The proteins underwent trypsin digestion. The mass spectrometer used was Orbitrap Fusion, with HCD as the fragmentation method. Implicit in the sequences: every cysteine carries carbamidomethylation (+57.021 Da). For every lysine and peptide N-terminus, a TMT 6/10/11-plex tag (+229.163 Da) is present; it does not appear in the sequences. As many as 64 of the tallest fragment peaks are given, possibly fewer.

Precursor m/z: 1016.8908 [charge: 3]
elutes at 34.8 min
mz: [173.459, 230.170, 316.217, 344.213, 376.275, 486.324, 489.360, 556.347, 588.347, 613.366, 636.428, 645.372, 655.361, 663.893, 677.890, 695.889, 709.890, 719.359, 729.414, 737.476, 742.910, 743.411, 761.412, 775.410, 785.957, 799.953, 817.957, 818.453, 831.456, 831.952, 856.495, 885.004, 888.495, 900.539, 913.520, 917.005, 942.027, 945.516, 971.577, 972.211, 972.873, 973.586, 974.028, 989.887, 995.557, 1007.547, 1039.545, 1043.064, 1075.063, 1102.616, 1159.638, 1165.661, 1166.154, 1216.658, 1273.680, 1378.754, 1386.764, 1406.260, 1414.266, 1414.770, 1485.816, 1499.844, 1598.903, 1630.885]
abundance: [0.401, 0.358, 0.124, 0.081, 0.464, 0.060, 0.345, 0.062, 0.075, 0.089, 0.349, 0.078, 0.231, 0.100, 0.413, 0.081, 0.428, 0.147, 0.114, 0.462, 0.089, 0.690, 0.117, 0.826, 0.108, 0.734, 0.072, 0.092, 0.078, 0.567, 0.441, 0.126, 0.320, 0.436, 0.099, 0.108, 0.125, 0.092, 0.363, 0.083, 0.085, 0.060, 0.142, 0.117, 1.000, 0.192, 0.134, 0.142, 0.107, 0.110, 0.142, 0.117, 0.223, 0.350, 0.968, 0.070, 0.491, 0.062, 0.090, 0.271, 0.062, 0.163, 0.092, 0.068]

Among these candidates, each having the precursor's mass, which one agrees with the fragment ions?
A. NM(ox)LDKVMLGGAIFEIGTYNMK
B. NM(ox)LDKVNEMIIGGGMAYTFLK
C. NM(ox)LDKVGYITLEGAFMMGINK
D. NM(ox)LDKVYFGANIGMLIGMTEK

Answer: B

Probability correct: 99%
Peak labels: 376.275: y1, 489.360: y2, 636.428: y3, 737.476: y4, 900.539: y5, 971.577: y6, 1102.616: y7, 1159.638: y8, 1216.658: y9, 1273.680: y10, 1386.764: y11, 1499.844: y12, 1630.885: y13, 1165.661: y17²⁺, 344.213: b1, 719.359: b4, 588.347: b6²⁺, 645.372: b7²⁺, 709.890: b8²⁺, 775.410: b9²⁺, 831.952: b10²⁺, 888.495: b11²⁺, 917.005: b12²⁺, 945.516: b13²⁺, 974.028: b14²⁺, 1039.545: b15²⁺, 1075.063: b16²⁺, 655.361: b4-CH4SO, 1485.816: b9-CH4SO, 1598.903: b10-CH4SO, 316.217: a1, 995.557: precursor-CH4SO³⁺, 230.170: cleaved tag, 1166.154: y17²⁺ iso1